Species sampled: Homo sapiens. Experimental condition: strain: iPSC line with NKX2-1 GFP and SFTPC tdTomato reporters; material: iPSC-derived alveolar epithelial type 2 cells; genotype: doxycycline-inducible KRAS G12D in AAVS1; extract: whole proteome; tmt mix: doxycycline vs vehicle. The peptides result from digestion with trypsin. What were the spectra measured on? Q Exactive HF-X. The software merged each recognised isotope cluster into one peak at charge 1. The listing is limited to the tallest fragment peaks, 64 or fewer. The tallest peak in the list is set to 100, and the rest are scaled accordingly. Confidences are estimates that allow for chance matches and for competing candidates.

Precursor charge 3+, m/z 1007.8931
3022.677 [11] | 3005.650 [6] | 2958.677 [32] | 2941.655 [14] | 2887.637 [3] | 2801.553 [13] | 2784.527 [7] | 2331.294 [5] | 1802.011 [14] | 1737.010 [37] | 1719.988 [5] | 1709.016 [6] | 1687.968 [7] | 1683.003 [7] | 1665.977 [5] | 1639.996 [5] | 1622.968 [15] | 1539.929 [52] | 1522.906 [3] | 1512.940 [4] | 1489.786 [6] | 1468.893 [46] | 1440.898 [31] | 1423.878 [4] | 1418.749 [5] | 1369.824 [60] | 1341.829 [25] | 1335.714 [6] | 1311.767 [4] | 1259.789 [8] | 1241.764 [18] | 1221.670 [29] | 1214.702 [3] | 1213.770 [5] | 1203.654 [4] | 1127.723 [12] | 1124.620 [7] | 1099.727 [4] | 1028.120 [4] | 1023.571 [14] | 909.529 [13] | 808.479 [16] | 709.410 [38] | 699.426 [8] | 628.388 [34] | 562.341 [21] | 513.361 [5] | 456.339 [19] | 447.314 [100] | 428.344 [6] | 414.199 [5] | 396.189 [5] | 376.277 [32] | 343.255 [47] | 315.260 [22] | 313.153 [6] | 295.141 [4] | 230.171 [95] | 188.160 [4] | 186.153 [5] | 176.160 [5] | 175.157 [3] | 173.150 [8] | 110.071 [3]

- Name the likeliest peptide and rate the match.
  - (+229.16)-LIGDAAK(+229.16)NQVAM(+15.99)NPTNTVFDAK(+229.16) (99%)

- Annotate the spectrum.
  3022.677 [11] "?" | 3005.650 [6] "?" | 2958.677 [32] "?" | 2941.655 [14] "?" | 2887.637 [3] "?" | 2801.553 [13] "?" | 2784.527 [7] "?" | 2331.294 [5] "?" | 1802.011 [14] "?" | 1737.010 [37] "b13-CH4SO" | 1719.988 [5] "?" | 1709.016 [6] "?" | 1687.968 [7] "?" | 1683.003 [7] "?" | 1665.977 [5] "?" | 1639.996 [5] "?" | 1622.968 [15] "b12-CH4SO" | 1539.929 [52] "b11" | 1522.906 [3] "b11-NH3" | 1512.940 [4] "?" | 1489.786 [6] "y12-CH4SO" | 1468.893 [46] "b10" | 1440.898 [31] "a10" | 1423.878 [4] "?" | 1418.749 [5] "y11-CH4SO" | 1369.824 [60] "b9" | 1341.829 [25] "a9" | 1335.714 [6] "y10" | 1311.767 [4] "?" | 1259.789 [8] "?" | 1241.764 [18] "b8" | 1221.670 [29] "y9" | 1214.702 [3] "?" | 1213.770 [5] "a8" | 1203.654 [4] "y9-H2O" | 1127.723 [12] "b7" | 1124.620 [7] "y8" | 1099.727 [4] "a7" | 1028.120 [4] "?" | 1023.571 [14] "y7" | 909.529 [13] "y6" | 808.479 [16] "y5" | 709.410 [38] "y4" | 699.426 [8] "b5" | 628.388 [34] "b4" | 562.341 [21] "y3" | 513.361 [5] "b3" | 456.339 [19] "b2" | 447.314 [100] "y2" | 428.344 [6] "a2" | 414.199 [5] "int PTNT" | 396.189 [5] "?" | 376.277 [32] "y1" | 343.255 [47] "b1" | 315.260 [22] "a1" | 313.153 [6] "int NPT" | 295.141 [4] "int NPT-H2O" | 230.171 [95] "intact tag" | 188.160 [4] "?" | 186.153 [5] "?" | 176.160 [5] "?" | 175.157 [3] "?" | 173.150 [8] "?" | 110.071 [3] "?"

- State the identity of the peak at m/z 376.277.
  The signal at m/z 376.277 is annotated y1: the last residue (K), charge 1+.

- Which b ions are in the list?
  b1, b2, b3, b4, b5, b7, b8, b9, b10 and b11.

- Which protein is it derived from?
  Heat shock cognate 71 kDa protein (HSPA8, P11142), residues 50 to 71.

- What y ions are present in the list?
  y1, y2, y3, y4, y5, y6, y7, y8, y9 and y10.